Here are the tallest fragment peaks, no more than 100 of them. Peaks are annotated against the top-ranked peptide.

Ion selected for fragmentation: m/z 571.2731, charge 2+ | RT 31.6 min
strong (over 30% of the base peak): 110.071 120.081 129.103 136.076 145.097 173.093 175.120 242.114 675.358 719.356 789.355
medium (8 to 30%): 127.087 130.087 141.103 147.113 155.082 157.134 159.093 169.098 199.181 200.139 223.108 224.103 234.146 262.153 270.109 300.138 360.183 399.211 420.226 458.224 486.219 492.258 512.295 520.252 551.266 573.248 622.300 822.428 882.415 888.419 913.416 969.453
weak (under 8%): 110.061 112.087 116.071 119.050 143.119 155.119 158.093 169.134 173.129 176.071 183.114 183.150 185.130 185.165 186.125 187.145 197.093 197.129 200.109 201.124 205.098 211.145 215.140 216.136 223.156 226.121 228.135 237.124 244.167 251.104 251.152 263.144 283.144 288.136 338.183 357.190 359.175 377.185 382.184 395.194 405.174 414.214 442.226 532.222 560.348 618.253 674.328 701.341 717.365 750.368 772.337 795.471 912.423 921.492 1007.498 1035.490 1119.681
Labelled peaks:
147.11: y1 +K
234.15: y2 +S
420.23: y3 +W
551.27: y4 +M
622.30: y5 +A
719.36: y6 +P
360.18: y6^2
882.42: y7 +Y
969.45: y8 +S
173.09: b2 +AT
129.10: y1-H2O
130.09: y1-NH3
216.14: y2-H2O
701.34: y6-H2O
155.08: b2-H2O
242.11: b3-H2O
405.17: b4-H2O
145.10: a2
300.14: internal PAM
486.22: internal PAMW
573.25: internal PAMWS
136.08: imm Y
159.09: imm W
Plausible peptides:
  ATSYPAMWSK, secure
Calculated monoisotopic mass: 1140.5274 Da | Mass error: +3.7 ppm | Neutral mass: 1140.532 Da | Residues whose order the peaks leave open: A1-T2
Looks chimeric with: REAYPGDVFYLHSR [z=3] - y1 175.12, y2 262.15, b3 357.19, y3 399.21, y4 512.30, b4 520.25, b6 674.33, y5 675.36, b7 789.36, y6 822.43, b8 888.42, y7 921.49, b9 1035.49

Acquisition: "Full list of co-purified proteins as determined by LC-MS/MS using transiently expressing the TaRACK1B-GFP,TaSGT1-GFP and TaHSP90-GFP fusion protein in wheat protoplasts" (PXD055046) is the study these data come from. Species: Triticum aestivum. Experimental condition: material: protoplasts; genotype: transient expression of TaSGT1-GFP; treatment: bait TaSGT1-GFP; time: 16 h after transfection; extract: immunoprecipitation eluate. For digestion, trypsin was used. Fragmentation mode: HCD.